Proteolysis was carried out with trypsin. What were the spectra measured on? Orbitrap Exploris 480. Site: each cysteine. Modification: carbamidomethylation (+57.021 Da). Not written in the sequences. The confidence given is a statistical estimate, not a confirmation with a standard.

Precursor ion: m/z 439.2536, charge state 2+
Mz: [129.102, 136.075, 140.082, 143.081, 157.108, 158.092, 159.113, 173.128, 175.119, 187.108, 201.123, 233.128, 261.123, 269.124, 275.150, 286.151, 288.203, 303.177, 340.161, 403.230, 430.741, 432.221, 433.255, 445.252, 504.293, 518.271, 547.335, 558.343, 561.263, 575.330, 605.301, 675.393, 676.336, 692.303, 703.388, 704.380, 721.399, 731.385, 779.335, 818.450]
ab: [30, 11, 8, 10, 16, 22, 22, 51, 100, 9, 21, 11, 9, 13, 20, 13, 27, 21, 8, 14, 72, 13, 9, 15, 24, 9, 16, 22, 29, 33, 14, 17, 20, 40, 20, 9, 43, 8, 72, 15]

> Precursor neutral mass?
876.493 Da; that is (m/z − 1.00728) times 2.

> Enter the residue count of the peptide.
Its length is 7 residues.

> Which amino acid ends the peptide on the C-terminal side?
Arginine (R).

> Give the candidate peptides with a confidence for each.
RYLAAQR
Confidence: almost certain, 99%

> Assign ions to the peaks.
imm(Y) (136.08), AA internal (143.08), y1-H2O (157.11), y1-NH3 (158.09), y1 (175.12), y2-NH3 (286.15), y2 (303.18), p-NH3++ (430.74), b3 (433.26), y4 (445.25), b4 (504.29), a5 (547.34), b5 (575.33), a6 (675.39), b6 (703.39), y6 (721.40)
Likely interfering peptide: VSMEEQR [z=2] - b2 (187.11), y3 (432.22), y4 (561.26), y5 (692.30), y6 (779.34)